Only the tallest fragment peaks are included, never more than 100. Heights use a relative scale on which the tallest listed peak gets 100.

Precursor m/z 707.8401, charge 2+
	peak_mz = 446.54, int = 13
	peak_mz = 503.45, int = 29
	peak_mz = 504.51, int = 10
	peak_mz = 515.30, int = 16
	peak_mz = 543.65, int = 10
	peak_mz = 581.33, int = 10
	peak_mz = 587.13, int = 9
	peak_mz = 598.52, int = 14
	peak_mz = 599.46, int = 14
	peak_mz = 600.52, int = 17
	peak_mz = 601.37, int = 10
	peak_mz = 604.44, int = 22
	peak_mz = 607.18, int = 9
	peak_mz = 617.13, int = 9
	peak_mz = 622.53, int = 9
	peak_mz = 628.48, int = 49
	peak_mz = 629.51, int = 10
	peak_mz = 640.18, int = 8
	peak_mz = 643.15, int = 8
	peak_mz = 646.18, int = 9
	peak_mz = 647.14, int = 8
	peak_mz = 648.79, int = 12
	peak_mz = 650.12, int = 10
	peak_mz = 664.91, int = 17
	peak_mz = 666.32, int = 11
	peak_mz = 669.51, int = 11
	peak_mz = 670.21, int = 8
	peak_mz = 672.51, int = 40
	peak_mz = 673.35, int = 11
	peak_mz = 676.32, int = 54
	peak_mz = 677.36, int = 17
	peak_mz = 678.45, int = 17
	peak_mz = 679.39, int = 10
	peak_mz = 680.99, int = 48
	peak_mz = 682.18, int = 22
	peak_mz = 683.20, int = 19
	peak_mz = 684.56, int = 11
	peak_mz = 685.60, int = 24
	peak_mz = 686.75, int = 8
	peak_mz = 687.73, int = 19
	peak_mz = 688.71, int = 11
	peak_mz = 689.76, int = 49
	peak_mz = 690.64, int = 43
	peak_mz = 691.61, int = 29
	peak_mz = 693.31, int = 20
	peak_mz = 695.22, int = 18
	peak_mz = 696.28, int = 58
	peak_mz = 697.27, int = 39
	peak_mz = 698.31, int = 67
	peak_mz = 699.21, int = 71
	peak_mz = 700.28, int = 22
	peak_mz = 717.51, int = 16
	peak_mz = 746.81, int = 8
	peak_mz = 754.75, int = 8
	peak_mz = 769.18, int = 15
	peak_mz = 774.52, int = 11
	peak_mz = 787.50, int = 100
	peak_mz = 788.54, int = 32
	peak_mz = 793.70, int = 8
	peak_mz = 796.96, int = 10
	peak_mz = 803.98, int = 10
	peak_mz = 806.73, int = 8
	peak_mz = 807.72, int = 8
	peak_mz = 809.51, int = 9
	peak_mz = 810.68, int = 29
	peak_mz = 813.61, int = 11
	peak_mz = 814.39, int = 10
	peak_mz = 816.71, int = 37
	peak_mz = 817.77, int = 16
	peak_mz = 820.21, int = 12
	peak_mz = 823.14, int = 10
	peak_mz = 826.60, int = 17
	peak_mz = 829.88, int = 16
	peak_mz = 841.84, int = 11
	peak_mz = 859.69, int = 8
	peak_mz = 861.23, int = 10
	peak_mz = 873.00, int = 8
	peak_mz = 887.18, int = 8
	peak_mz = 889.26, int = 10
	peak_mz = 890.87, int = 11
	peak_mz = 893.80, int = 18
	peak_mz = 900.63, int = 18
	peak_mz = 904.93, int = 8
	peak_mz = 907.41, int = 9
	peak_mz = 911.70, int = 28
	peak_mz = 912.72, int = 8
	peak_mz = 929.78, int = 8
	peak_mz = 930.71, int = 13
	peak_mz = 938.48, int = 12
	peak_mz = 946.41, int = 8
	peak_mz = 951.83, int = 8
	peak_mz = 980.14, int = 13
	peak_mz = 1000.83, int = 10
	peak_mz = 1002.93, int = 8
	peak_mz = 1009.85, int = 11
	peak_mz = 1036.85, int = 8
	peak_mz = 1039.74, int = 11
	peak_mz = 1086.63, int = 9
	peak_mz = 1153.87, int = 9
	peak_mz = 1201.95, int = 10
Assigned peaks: 787.50 y7+, 900.63 y8+ +I, 1086.63 y9+ +W, 515.30 b4+, 628.48 b5+ +I, 600.52 a5+, 699.21 p-H2O++, 629.51 b5+ 13C, 788.54 y7+ 13C
Call: NVDWIPSQGENR
Conf.: highly likely, 90%
Formula: C60H91N19O21
Calculated mass: 1413.6637 Da
Cleavages seen: 3 of 11
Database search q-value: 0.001
Measured neutral mass: 1413.666 Da
Order not fixed by the main ion series: N1-D3, P6-R12

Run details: Material from Selaginella moellendorffii was analysed. Sample conditions: run type: fraction series; material: green tissue; extract: native protein extract, size exclusion chromatography; fraction: SEC fraction 05. Proteins were subjected to digestion with trypsin. Mass spectrometer used: Orbitrap Fusion Lumos. Fragment tolerance: 0.5 m/z.